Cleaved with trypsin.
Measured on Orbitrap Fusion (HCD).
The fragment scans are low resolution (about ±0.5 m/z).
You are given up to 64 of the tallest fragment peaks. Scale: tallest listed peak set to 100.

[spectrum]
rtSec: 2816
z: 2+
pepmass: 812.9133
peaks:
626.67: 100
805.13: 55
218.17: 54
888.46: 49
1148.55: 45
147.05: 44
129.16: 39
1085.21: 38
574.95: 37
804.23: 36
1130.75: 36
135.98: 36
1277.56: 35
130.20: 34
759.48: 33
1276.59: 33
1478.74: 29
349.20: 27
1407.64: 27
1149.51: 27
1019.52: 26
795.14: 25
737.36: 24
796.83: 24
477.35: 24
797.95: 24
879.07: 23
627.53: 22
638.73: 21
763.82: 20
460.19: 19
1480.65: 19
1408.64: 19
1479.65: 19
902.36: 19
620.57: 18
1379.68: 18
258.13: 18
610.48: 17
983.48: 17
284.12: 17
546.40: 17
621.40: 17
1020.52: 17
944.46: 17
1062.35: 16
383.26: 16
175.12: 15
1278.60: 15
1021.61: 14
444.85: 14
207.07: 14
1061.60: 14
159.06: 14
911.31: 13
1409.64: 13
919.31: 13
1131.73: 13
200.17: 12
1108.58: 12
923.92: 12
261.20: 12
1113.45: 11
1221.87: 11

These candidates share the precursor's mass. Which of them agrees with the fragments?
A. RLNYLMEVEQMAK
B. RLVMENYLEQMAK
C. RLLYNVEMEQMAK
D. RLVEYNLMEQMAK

Candidate C. Per candidate, the matched b and y ions number 12 for A, 11 for B, 18 for C and 14 for D.

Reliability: high, 99%
Explained peaks:
ion	m/z
a1	129.16
Y immonium	135.98
y1	147.05
y2-H2O	200.17
y2	218.17
y3	349.20
b3	383.26
b7^2	444.85
y4-NH3	460.19
y4	477.35
b4	546.40
b9^2	574.95
y6	737.36
b6	759.48
precursor-H2O^2	804.23
b7	888.46
b8	1019.52
b8 iso1	1020.52
b9	1148.55
b9 iso1	1149.51
b10	1276.59
a11	1379.68
b11	1407.64
b11 iso1	1408.64
b12	1478.74
b12 iso1	1479.65